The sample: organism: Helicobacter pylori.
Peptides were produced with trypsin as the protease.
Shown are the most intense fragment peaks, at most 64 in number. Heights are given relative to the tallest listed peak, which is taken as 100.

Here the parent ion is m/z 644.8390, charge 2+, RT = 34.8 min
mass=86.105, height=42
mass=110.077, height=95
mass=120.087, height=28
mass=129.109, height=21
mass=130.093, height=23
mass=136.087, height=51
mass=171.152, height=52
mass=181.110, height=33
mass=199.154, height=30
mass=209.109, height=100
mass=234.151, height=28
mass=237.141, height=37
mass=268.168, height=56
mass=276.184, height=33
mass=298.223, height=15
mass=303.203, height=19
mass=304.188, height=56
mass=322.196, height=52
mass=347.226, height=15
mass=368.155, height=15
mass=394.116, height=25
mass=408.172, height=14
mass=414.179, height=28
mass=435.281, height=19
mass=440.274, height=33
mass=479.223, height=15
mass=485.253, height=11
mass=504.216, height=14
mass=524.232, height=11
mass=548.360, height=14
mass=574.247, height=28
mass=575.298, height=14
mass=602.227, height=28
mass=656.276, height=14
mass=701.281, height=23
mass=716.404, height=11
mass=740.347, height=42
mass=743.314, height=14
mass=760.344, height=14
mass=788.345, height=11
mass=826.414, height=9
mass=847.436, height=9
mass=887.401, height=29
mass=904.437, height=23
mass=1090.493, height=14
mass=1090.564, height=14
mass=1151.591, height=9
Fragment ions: {"y4": 440.27, "y7 +MFE": 847.44, "y10 +SVG": 1090.56, "y1-H2O": 129.11, "a2": 171.15}
Peptide candidates:
  VVSVGMFEHVGK: 0.90
Modifications: none
Molecular formula: C58H93N15O16S
Mass error: -0.8 ppm
Matched intensity: 10%
Backbone bonds with an ion: 3 of 11
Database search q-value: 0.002
Neutral mass: 1287.663 Da
Residues whose order the peaks leave open: S3-G5, M6-E8, H9-K12